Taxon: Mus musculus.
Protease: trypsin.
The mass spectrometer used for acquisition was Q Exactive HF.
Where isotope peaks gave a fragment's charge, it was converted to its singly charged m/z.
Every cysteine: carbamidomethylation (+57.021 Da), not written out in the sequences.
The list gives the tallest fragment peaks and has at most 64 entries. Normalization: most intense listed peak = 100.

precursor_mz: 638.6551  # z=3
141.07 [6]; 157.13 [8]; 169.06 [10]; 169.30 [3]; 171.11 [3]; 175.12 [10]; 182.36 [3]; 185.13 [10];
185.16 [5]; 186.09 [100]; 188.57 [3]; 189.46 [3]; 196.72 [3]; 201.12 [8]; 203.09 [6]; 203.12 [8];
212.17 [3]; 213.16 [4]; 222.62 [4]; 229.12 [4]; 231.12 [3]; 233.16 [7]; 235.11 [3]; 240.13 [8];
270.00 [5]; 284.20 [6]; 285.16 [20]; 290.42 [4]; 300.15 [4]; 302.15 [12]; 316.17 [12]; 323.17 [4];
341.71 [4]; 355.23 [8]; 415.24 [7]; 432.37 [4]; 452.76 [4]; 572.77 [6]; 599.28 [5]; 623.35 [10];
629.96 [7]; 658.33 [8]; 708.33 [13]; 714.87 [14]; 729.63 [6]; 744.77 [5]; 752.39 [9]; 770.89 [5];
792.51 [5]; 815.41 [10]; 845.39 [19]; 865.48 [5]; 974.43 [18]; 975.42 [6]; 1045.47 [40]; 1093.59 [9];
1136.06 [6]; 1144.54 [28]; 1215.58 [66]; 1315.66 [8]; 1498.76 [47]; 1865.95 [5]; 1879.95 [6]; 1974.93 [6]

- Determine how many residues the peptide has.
  It has 18 residues.

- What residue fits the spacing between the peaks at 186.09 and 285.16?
  With a residue mass of 99.07, valine (V) matches the gap of 99.07.

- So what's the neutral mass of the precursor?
  Evaluating 3 × (m/z − 1.00728) gives 1912.943 Da.

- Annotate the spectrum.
  175.12 is y1 +R, 708.33 is y6, 845.39 is y7 +H, 974.43 is y8 +E, 1045.47 is y9 +A, 1144.54 is y10 +V, 572.77 is y10^2, 1215.58 is y11 +A, 1498.76 is y14 +ALV, 815.41 is y15^2 +M, 186.09 is b2 +AN, 285.16 is b3 +V, 599.28 is y11-H2O^2, 169.06 is b2-NH3, 157.13 is AL-CO internal, 171.11 is VA internal, 185.13 is AL internal, 185.16 is LV-CO internal, 203.09 is MA internal, 203.12 is VM-CO internal, 213.16 is LV internal, 231.12 is VM internal, 284.20 is ALV internal, 300.15 is VAE internal, 302.15 is VMA internal, 316.17 is MAL internal, 355.23 is ALVA internal, 415.24 is VMAL internal

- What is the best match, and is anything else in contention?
  ANVMALVAVAEHAGEFER
Confidence in the match: near certain
Could also be: none

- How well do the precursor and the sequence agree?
  Using the theoretical m/z of 638.6561, one obtains an error of -1.6 ppm.

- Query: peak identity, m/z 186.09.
  m/z 186.09: b2, the first 2 residues (AN), charge 1+.

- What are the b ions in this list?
  b2 and b3.

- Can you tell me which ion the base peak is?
  You are looking at b2 at m/z 186.09, which corresponds to the first 2 residues (AN), charge 1+.